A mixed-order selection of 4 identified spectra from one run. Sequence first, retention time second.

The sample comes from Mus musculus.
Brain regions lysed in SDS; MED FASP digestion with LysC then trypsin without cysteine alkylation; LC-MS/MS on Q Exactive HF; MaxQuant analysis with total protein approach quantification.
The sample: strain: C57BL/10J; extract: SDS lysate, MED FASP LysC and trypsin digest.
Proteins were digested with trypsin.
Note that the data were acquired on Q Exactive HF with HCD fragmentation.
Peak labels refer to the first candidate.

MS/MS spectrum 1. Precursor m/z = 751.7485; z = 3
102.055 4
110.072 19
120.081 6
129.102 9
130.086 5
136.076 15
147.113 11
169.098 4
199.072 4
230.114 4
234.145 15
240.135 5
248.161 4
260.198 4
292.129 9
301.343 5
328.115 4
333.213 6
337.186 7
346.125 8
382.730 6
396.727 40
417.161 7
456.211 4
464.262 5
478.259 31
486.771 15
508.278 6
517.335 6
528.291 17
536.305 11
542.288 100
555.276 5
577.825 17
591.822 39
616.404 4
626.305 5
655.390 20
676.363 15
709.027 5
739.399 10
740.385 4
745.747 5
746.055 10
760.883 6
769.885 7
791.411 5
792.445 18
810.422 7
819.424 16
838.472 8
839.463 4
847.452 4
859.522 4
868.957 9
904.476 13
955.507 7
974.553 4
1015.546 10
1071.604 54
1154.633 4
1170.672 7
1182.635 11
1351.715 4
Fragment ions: [(147.11, "y1"), (234.15, "y2"), (333.21, "y3"), (517.34, "y5"), (616.40, "y6"), (859.52, "y9"), (974.55, "y10"), (1071.60, "y11"), (536.31, "y11(2+)"), (1170.67, "y12"), (655.39, "b6"), (792.45, "b7"), (396.73, "b7(2+)"), (955.51, "b8"), (478.26, "b8(2+)"), (542.29, "b9(2+)"), (1182.64, "b10"), (591.82, "b10(2+)"), (769.89, "b14(2+)"), (819.42, "b15(2+)"), (868.96, "b16(2+)"), (904.48, "b17(2+)"), (129.10, "y1-H2O"), (130.09, "y1-NH3"), (791.41, "y15-NH3(2+)"), (760.88, "b14-H2O(2+)"), (810.42, "b15-H2O(2+)"), (745.75, "p-H2O(3+)"), (292.13, "YQ internal"), (456.21, "PDGSV internal"), (555.28, "PDGSVV internal"), (110.07, "imm H"), (136.08, "imm Y")]
Assignment: RLNTVAHYQVPDGSVVALVSK
Reliability: 0.99
tR = 73.8 min

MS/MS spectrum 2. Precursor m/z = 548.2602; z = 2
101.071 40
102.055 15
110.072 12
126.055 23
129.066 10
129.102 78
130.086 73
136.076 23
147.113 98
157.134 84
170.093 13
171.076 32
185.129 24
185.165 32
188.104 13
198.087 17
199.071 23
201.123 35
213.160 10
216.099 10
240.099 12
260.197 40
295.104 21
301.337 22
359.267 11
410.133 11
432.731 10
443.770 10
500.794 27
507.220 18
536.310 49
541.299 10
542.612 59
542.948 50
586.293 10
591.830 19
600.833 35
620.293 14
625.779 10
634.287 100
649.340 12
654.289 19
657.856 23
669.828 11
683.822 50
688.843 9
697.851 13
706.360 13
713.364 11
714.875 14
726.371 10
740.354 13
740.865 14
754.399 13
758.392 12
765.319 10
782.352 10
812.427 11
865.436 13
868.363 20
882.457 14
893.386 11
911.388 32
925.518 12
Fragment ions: [(147.11, "y1"), (507.22, "y4"), (654.29, "y5"), (782.35, "y6"), (911.39, "y7"), (185.13, "b2"), (129.10, "y1-H2O"), (130.09, "y1-NH3"), (765.32, "y6-NH3"), (893.39, "y7-H2O"), (157.13, "a2"), (101.07, "imm Q"), (102.06, "imm E")]
Assignment: AIEQFCQEK
Reliability: 0.99
tR = 41.5 min

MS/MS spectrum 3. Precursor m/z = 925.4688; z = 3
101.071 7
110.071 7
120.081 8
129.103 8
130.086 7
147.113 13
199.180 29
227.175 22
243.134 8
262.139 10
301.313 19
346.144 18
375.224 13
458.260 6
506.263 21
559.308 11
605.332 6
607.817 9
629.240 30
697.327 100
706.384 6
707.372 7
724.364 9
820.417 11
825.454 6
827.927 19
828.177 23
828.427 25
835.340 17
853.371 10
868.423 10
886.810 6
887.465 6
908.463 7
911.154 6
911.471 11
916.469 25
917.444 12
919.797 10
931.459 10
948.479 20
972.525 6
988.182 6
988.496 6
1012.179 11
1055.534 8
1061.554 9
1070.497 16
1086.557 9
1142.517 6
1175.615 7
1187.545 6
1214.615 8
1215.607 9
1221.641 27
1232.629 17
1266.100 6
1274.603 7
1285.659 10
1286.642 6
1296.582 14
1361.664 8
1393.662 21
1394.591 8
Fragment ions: [(147.11, "y1"), (262.14, "y2"), (375.22, "y3"), (506.26, "y4"), (605.33, "y5"), (706.38, "y6"), (820.42, "y7"), (948.48, "y8"), (1061.55, "y9"), (1175.62, "y10"), (1232.63, "y11"), (1361.66, "y12"), (1274.60, "y22(2+)"), (227.18, "b2"), (825.45, "b7"), (972.53, "b8"), (1086.56, "b9"), (1214.62, "b10"), (607.82, "b10(2+)"), (1285.66, "b11"), (707.37, "b12(2+)"), (129.10, "y1-H2O"), (130.09, "y1-NH3"), (931.46, "y8-NH3"), (1215.61, "y11-NH3"), (1266.10, "y22-NH3(2+)"), (199.18, "a2"), (919.80, "p-NH3(3+)"), (101.07, "imm Q"), (120.08, "imm F")]
Assignment: ILENAQRFNQAQEGNIQNTVMLDK
Reliability: 0.99
tR = 71.3 min

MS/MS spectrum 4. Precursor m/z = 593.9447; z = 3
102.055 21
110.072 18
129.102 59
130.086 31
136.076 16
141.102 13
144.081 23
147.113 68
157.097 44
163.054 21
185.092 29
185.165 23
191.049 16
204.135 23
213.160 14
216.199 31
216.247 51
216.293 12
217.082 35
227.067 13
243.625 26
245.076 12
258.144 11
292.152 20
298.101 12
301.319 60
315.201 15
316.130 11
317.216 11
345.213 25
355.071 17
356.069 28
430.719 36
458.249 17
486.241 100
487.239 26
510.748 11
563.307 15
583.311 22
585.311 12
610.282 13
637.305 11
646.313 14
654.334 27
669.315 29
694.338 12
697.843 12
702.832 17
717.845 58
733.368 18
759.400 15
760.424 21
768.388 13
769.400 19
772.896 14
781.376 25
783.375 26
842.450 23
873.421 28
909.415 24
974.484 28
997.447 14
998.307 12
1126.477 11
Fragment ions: [(147.11, "y1"), (563.31, "y5"), (694.34, "y6"), (781.38, "y7"), (997.45, "y9"), (486.24, "b4"), (243.63, "b4(2+)"), (292.15, "b5(2+)"), (654.33, "b6"), (783.38, "b7"), (129.10, "y1-H2O"), (130.09, "y1-NH3"), (258.14, "y2-H2O"), (637.31, "b6-NH3"), (458.25, "a4"), (102.06, "imm E")]
Assignment: RSNQPAETDSMSLSEK
Reliability: 0.99
tR = 30.9 min